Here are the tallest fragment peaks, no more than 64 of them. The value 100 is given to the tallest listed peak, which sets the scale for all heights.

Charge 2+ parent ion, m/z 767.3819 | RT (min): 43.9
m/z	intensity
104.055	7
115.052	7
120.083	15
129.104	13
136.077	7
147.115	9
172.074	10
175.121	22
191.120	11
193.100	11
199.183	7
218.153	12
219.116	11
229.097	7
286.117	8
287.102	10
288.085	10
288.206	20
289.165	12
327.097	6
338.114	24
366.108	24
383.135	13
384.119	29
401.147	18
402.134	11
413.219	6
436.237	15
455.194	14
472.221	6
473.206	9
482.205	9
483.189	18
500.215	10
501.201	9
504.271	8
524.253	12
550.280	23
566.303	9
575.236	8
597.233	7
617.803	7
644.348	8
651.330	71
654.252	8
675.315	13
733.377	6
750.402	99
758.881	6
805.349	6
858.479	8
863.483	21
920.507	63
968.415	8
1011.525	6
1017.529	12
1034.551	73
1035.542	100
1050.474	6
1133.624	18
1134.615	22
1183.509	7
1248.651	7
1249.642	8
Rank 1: GGNGDVNGIVTNFNR
Confidence in the match: almost certain
Modified residues: none; Elemental formula: C63H100N22O23; Explained intensity: 57%; Observed mass: 1532.749 Da; Stretches of unproven order: none
Annotated peaks:
175.121,y1
289.165,y2
436.237,y3
550.280,y4
651.330,y5
750.402,y6
863.483,y7
920.507,y8
1034.551,y9
1133.624,y10
1248.651,y11
115.052,b2
229.097,b3
286.117,b4
401.147,b5
500.215,b6
733.377,y6-NH3
1017.529,y9-NH3
383.135,b5-H2O
384.119,b5-NH3
482.205,b6-H2O
483.189,b6-NH3
597.233,b7-NH3
654.252,b8-NH3
472.221,a6
172.074,internal-GN
287.102,internal-NGD
120.083,imm. F

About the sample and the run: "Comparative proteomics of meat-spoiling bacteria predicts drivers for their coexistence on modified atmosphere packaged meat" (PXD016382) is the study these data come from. Sample details: material: bacterial cells; medium: meat simulation medium; time: exponential growth phase. Protease for the digest: trypsin. MS instrument: Q Exactive HF-X | fragmentation: HCD.